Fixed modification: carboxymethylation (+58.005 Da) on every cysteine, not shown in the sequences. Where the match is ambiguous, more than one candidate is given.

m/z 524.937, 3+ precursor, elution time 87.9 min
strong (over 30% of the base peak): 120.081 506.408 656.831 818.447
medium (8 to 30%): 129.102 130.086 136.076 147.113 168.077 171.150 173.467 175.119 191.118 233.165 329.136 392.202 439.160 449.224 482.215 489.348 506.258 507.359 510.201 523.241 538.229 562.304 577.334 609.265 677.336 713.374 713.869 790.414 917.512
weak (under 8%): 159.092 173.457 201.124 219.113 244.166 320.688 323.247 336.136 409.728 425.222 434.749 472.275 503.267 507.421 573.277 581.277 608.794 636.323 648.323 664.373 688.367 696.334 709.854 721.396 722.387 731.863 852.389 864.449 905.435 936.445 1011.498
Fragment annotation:
175.119,y1 +R
336.136,y2 +C
449.224,y3 +I
562.304,y4 +L
677.336,y5 +D
790.414,y6 +L
905.435,y7 +D
656.831,y10^2 +NRH
713.374,y11^2 +L
392.202,b6^2
1011.498,b8 +LD
506.258,b8^2
648.323,y10-NH3^2
233.165,a2
523.241,int NRHD
120.081,imm. F
713.869,y11^2 13C
Proposed peptides: {"FLNRHDLDLICR": "secure"}
Modifications: only the fixed ones | Formula: C68H109N21O20S | Share of listed intensity explained: 38% | Cleavages seen: 9 of 11 | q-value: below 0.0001 | Residues the ladder does not order: N3-H5

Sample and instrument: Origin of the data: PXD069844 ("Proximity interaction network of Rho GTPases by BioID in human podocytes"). This sample is of Homo sapiens origin. Sample conditions: material: immortalized podocytes, streptavidin pulldown; treatment: BioID bait Cdc42; genotype: wild type. Digestion: trypsin. What were the spectra measured on? Orbitrap Fusion.